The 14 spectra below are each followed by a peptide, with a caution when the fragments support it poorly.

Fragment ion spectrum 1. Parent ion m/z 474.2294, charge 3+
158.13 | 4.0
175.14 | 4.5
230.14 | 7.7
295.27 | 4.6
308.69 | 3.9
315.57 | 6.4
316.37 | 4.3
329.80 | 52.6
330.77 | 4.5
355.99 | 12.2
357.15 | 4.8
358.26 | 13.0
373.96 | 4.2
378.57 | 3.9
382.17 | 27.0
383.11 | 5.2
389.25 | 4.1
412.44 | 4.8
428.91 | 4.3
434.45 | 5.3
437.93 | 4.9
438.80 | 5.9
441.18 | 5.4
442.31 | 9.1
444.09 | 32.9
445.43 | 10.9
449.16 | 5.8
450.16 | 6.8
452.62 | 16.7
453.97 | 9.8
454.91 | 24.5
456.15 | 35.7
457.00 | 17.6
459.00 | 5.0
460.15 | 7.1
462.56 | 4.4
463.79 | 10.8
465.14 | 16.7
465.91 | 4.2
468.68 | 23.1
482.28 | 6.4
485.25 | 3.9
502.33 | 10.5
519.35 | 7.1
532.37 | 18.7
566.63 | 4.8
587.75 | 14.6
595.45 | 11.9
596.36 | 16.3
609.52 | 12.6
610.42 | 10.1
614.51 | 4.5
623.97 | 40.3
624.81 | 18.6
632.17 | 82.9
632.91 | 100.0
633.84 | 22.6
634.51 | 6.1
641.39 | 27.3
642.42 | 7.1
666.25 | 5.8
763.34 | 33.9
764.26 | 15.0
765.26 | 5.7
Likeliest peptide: [+229.1629]-QSGRPGC[+57.0215]C[+57.0215]GGR - high, 99%
Explained intensity: 33% | Protein match: Transient receptor potential cation channel subfamily M member 4 (TRPM4, Q8TD43) | Neutral mass: 1419.666 Da | Order not shown by the fragments: G6-C7, C8-G9
Explained peaks:
175.14  y1
449.16  y4
666.25  y6
763.34  y7
382.17  y7^2
532.37  y10^2
358.26  b1
445.43  b2
502.33  b3
329.80  b4^2
595.45  b9^2
623.97  b10^2
641.39  b4-NH3
468.68  prec-H2O^3
642.42  b4-NH3 M+1
764.26  y7 M+1

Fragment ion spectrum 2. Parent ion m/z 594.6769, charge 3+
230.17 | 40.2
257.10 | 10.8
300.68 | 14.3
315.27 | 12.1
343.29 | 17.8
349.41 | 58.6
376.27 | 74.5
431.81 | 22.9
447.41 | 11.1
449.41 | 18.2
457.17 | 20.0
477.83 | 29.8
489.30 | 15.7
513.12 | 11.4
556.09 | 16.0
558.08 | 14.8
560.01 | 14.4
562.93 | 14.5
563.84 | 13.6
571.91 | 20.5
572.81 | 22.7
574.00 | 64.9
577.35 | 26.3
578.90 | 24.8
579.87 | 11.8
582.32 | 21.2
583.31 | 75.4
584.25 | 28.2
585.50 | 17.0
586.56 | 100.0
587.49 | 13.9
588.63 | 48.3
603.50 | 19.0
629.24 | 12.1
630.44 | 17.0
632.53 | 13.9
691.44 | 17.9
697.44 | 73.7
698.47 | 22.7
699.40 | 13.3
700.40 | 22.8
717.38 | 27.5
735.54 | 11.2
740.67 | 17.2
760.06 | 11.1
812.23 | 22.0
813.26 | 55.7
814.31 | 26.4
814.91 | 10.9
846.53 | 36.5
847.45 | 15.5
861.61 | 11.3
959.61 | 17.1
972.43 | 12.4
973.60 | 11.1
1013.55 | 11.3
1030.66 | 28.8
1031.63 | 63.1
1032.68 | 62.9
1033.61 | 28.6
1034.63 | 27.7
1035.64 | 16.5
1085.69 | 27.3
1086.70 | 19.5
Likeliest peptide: [+229.1629]-ISAESPTGLPSHK[+229.1629] - fairly high, 95%
Explained intensity: 34% | Protein match: Synaptotagmin-like protein 4 (SYTL4, Q96C24) | Neutral mass: 1781.009 Da | Order not shown by the fragments: S2-E4, P6-G8, S11-H12
Explained peaks:
376.27  y1
300.68  y3^2
697.44  y4
349.41  y4^2
343.29  b1
630.44  b4
717.38  b5
972.43  b8
1085.69  b9
582.32  y3-H2O
449.41  b7-H2O^2
477.83  b8-H2O^2
315.27  a1
583.31  y3-NH3 or b10-H2O^2
588.63  prec-H2O^3
698.47  y4 M+1
1086.70  b9 M+1

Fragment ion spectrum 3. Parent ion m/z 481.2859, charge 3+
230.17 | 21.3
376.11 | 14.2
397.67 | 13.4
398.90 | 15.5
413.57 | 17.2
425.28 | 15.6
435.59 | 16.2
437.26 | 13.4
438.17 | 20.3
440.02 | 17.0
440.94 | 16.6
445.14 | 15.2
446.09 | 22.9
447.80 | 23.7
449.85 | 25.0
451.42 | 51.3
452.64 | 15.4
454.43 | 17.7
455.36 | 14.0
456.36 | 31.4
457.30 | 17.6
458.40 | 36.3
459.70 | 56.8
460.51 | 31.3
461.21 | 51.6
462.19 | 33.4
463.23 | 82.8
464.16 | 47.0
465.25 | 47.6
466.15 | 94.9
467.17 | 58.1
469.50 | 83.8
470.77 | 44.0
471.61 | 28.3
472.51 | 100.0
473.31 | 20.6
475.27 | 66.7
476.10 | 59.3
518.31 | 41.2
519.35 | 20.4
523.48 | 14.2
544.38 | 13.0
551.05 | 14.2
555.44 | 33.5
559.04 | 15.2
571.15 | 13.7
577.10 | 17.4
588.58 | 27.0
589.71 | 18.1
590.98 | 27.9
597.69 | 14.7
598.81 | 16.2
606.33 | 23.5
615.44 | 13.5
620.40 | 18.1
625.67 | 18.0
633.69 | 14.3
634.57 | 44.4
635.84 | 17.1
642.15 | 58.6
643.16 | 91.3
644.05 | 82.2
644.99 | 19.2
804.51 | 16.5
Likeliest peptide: unknown
Neutral mass: 1440.836 Da

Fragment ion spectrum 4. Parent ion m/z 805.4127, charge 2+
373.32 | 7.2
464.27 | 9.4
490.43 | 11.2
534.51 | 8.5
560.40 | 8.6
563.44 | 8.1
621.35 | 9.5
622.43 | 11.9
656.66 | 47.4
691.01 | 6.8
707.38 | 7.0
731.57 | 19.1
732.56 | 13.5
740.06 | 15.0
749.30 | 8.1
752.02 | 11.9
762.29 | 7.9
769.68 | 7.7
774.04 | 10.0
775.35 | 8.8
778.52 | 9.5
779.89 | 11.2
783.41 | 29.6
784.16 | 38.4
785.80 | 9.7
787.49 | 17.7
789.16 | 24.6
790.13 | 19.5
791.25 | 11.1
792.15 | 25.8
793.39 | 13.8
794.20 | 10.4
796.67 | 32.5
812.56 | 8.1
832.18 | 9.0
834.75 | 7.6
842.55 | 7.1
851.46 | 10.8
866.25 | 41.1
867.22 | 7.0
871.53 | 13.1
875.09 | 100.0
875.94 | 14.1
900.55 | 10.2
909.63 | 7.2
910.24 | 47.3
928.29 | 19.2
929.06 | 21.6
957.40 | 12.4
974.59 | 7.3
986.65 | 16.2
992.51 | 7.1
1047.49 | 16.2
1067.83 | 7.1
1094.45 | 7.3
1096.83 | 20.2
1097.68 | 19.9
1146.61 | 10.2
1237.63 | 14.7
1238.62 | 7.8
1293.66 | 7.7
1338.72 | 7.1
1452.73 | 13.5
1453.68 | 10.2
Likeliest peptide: [+229.1629]-SFVSSNWAETPR - medium, 70%
Neutral mass: 1608.811 Da
Explained peaks:
373.32  y3
1047.49  y9
1146.61  y10
1293.66  y11
464.27  b2
563.44  b3
851.46  b6
1237.63  b9
1338.72  b10
622.43  a4
796.67  prec-H2O^2
1238.62  b9 M+1

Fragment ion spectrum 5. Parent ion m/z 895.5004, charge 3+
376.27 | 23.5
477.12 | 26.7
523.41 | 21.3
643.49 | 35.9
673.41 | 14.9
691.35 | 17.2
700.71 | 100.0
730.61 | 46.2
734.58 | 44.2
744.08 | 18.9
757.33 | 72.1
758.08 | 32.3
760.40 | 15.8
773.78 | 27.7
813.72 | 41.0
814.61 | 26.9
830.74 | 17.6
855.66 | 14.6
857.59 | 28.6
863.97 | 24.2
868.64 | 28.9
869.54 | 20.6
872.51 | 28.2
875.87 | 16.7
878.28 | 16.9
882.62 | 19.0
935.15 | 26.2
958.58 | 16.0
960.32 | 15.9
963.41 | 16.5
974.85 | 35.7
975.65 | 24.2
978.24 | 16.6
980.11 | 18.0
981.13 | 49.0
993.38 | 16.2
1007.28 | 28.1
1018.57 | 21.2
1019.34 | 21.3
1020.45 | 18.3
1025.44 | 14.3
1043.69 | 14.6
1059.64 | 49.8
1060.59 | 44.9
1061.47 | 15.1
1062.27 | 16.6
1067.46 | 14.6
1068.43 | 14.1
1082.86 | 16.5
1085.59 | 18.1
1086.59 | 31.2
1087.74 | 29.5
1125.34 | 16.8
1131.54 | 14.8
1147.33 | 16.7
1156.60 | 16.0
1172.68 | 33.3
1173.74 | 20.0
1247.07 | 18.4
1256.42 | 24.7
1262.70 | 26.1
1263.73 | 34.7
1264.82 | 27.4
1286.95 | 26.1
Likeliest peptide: [+229.1629]-LLQYSDALEHLLTTGQGVVLER - medium, 75%
Neutral mass: 2683.479 Da
Explained peaks:
857.59  y8
958.58  y9
1059.64  y10
1172.68  y11
643.49  y12^2
868.64  y16^2
744.08  y20^3
1262.70  b9
700.71  b10^2
757.33  b11^2
813.72  b12^2
863.97  b13^2
1007.28  b16^2
1085.59  b18^2
1173.74  y11 M+1

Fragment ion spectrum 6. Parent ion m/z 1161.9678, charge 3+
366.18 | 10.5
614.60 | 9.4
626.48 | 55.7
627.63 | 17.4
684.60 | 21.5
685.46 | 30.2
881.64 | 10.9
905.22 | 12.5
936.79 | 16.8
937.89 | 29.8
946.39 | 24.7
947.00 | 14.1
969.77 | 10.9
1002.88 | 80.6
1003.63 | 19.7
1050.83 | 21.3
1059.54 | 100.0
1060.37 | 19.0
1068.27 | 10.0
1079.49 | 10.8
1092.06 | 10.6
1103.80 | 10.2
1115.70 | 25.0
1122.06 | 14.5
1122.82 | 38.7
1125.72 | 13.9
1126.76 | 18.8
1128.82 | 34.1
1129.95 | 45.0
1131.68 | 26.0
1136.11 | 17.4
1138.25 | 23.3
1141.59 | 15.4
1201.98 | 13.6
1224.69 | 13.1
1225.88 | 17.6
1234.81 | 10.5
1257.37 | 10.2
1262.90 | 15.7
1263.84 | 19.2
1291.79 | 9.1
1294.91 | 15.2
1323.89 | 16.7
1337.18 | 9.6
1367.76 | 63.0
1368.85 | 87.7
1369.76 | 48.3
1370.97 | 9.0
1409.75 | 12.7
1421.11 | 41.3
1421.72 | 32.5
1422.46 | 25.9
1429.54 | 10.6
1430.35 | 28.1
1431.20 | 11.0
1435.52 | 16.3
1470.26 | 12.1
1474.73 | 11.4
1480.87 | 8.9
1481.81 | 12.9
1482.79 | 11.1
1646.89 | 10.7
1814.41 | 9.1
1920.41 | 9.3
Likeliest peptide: [+229.1629]-AAVLVQQWVSYADTELIPAAC[+57.0215]GATLPALGLR - fairly high, 90%
Explained intensity: 35% | Protein match: Valine--tRNA ligase (VARS1, P26640) | Neutral mass: 3482.882 Da | Order not shown by the fragments: A1-Q6, Q7-W8, S10-Y11, A12-T14, P18-A20, C21-L25, P26-R31
Explained peaks:
626.48  y6
1128.82  y11
1367.76  y14
684.60  y14^2
1480.87  y15
1337.18  y25^2
1125.72  b8
1224.69  b9
1474.73  b11
881.64  b14^2
946.39  b15^2
1002.88  b16^2
1059.54  b17^2
1421.11  b25-H2O^2
627.63  y6 M+1

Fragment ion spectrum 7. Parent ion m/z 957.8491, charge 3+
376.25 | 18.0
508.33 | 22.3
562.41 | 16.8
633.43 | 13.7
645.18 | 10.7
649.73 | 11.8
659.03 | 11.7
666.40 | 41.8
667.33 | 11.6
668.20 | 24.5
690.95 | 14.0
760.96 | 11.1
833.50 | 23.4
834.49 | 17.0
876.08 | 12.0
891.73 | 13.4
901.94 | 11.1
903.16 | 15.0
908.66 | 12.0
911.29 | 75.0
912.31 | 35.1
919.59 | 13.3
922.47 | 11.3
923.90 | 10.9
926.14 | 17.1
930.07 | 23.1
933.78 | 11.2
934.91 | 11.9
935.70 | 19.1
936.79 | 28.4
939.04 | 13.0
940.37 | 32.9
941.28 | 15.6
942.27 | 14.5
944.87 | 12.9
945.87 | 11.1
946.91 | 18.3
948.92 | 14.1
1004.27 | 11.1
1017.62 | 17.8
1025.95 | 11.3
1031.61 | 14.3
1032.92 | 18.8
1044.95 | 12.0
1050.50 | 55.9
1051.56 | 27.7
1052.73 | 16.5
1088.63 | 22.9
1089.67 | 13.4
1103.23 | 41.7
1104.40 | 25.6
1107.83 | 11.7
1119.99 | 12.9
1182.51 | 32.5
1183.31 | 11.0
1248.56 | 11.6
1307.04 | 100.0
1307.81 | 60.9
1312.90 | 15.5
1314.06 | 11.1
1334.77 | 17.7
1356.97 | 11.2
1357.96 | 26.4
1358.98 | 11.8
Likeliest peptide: unidentified
Neutral mass: 2870.525 Da

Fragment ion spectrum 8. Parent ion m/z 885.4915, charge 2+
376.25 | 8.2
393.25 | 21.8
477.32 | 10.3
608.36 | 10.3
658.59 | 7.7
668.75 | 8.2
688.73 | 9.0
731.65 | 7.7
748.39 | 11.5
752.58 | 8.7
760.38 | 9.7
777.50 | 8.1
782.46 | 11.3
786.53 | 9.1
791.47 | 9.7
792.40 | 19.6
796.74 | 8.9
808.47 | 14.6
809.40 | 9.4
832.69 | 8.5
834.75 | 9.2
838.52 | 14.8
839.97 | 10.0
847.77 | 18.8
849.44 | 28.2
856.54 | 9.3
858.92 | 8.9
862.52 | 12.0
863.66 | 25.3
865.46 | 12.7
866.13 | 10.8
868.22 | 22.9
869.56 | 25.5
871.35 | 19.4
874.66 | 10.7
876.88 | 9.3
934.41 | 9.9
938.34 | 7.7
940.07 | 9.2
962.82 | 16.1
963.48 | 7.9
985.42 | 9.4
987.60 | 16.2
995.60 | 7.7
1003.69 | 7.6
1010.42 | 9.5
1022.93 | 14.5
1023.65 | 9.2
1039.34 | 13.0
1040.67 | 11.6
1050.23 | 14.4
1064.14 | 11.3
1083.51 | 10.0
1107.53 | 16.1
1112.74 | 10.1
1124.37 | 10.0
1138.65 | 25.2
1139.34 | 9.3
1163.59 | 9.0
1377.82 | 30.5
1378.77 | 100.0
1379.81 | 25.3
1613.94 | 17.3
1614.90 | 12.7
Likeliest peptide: [+229.1629]-YPEETLSLMTK[+229.1629] - fairly high, 90%
Explained intensity: 17% | Protein match: DNA-dependent protein kinase catalytic subunit (PRKDC, P78527) | Neutral mass: 1768.968 Da | Order not shown by the fragments: P2-E4, S7-L8
Explained peaks:
376.25  y1
477.32  y2
608.36  y3
808.47  y5
1377.82  y10
393.25  b1
748.39  b4
849.44  b5
791.47  y5-NH3
809.40  y5 M+1

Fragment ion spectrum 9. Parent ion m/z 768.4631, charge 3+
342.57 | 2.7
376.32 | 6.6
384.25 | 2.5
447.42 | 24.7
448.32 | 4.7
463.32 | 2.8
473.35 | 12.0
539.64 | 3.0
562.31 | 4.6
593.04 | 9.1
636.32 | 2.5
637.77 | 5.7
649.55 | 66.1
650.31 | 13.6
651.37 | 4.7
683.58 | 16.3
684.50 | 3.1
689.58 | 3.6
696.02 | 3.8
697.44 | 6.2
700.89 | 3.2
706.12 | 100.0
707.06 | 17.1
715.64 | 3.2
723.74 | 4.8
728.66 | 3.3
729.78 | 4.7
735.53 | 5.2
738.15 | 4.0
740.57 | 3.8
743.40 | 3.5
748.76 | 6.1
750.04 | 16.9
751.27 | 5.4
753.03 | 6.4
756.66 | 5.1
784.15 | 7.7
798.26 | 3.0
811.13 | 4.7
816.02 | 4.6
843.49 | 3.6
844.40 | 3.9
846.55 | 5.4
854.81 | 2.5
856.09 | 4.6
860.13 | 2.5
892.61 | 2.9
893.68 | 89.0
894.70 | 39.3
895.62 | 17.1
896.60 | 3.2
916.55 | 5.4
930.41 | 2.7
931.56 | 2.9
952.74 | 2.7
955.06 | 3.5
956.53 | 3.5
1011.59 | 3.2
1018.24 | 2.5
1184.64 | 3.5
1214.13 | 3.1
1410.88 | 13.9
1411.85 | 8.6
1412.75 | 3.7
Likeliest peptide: [+229.1629]-TVLWNPEDLIPLPIPK[+229.1629] - medium, 80%
Neutral mass: 2302.367 Da
Explained peaks:
376.32  y1
473.35  y2
683.58  y4
893.68  y6
447.42  y6^2
843.49  b5
1184.64  b8
593.04  b8^2
649.55  b9^2
1410.88  b10
706.12  b10^2
811.13  b12^2
684.50  y4 M+1
894.70  y6 M+1
1411.85  b10 M+1

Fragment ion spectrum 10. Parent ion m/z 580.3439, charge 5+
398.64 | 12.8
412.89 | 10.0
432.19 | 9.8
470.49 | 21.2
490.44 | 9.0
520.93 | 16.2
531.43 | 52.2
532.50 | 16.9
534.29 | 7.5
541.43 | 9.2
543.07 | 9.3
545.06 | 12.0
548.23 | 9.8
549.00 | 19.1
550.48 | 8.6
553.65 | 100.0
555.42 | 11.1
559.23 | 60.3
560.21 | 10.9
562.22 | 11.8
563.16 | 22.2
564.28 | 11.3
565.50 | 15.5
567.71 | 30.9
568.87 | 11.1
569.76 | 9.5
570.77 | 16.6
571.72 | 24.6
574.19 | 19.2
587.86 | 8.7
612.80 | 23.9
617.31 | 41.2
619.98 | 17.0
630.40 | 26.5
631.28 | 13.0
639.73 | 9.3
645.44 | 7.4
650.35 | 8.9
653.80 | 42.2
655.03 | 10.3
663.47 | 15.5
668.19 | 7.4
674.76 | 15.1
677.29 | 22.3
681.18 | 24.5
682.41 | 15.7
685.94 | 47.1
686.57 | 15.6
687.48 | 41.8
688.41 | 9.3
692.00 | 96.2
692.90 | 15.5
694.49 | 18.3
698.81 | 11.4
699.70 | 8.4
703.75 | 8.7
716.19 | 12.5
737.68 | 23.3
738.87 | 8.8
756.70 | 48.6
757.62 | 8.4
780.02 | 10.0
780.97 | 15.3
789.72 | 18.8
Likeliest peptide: no reliable match
Neutral mass: 2896.683 Da

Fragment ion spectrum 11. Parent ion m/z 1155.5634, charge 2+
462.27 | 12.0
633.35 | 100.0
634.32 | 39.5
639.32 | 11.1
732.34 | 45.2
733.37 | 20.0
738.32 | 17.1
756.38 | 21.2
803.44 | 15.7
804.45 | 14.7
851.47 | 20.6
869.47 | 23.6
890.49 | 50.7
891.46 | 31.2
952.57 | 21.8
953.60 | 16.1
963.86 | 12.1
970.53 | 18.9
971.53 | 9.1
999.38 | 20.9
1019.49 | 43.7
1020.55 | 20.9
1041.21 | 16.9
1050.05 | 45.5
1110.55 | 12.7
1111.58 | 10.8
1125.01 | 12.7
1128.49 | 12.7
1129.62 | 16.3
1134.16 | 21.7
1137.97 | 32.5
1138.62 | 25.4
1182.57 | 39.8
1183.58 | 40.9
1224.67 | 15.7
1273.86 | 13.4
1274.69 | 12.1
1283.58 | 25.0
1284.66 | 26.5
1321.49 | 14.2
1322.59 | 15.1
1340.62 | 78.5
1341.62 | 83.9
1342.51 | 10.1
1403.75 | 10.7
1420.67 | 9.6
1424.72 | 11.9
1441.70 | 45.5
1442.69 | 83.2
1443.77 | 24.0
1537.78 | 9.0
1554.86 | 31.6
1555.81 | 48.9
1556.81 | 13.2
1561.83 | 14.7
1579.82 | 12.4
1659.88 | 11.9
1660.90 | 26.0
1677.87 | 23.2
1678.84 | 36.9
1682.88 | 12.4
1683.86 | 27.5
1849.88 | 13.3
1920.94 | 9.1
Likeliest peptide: not identified
Neutral mass: 2309.112 Da

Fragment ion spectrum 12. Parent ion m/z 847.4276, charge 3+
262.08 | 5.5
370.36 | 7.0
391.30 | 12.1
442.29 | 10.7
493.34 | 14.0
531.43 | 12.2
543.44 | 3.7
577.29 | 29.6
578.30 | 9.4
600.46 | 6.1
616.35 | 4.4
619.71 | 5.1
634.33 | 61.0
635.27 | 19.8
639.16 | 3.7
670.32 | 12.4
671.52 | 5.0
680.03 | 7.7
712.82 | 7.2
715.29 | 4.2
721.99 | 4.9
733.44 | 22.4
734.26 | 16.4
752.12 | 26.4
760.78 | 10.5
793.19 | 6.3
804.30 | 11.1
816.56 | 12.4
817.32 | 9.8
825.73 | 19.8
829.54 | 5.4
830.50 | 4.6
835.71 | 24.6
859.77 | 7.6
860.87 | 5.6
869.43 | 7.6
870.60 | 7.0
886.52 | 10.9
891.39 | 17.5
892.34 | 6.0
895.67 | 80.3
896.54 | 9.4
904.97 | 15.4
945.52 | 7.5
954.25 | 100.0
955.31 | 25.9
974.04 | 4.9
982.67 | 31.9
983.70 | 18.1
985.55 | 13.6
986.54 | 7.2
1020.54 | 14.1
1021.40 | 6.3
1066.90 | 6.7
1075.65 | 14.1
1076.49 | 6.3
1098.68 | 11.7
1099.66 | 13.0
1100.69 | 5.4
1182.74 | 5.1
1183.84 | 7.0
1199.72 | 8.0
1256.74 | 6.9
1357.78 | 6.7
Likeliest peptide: unidentified
Neutral mass: 2539.261 Da

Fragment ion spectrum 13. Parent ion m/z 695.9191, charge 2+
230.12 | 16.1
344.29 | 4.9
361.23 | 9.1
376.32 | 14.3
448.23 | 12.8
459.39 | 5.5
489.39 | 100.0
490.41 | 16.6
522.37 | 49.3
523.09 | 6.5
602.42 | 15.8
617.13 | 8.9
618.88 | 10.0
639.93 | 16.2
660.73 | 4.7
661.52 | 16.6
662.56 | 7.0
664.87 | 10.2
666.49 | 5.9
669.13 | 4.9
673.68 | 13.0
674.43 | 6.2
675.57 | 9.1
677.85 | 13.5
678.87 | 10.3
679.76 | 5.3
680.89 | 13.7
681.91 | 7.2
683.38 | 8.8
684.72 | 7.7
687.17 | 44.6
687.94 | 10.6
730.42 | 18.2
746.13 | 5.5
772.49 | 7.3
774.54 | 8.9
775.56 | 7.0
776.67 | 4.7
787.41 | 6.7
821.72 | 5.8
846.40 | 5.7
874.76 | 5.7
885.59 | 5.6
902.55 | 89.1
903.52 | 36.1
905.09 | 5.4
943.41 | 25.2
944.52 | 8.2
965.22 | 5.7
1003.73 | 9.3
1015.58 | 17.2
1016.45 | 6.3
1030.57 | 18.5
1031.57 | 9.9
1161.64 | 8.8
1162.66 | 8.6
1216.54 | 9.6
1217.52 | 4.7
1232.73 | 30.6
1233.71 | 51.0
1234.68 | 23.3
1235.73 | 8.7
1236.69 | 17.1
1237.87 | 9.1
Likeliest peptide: [+229.1629]-NDGTTALLK[+229.1629] - fairly high, 90%
Explained intensity: 38% | Protein match: Ankyrin repeat domain-containing protein 29 (ANKRD29, Q8N6D5) | Neutral mass: 1389.824 Da | Order not shown by the fragments: G3-T4, T5-A6
Explained peaks:
376.32  y1
489.39  y2
602.42  y3
774.54  y5
344.29  b1
459.39  b2
902.55  b7
1015.58  b8
772.49  b6-NH3
885.59  b7-NH3
687.17  prec-H2O^2
490.41  y2 M+1
903.52  b7 M+1
1016.45  b8 M+1

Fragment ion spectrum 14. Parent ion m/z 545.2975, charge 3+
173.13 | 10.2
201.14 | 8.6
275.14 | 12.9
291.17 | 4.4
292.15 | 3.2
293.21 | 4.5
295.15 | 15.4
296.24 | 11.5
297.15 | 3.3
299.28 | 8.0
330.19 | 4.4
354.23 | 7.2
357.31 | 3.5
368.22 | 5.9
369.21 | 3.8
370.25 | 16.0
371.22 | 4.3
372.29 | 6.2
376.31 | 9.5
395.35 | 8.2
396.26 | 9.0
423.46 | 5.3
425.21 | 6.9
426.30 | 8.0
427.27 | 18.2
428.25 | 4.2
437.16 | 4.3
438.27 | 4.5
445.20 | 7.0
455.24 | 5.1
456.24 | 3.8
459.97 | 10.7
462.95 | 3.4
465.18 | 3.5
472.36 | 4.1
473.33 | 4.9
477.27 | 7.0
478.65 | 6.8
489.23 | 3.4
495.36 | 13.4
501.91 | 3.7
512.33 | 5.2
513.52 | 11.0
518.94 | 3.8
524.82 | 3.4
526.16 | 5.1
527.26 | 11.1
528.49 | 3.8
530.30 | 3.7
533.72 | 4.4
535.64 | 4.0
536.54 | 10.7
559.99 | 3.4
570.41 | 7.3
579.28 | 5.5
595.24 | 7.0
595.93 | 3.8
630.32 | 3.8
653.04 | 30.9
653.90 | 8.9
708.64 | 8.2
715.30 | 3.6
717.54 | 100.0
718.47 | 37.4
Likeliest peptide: not identified
Neutral mass: 1632.871 Da

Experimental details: The sample is from Homo sapiens. The peptides come from proteins digested with trypsin. Which instrument and fragmentation? Orbitrap Fusion and CID. Expect fragment mass errors of up to 0.5 m/z.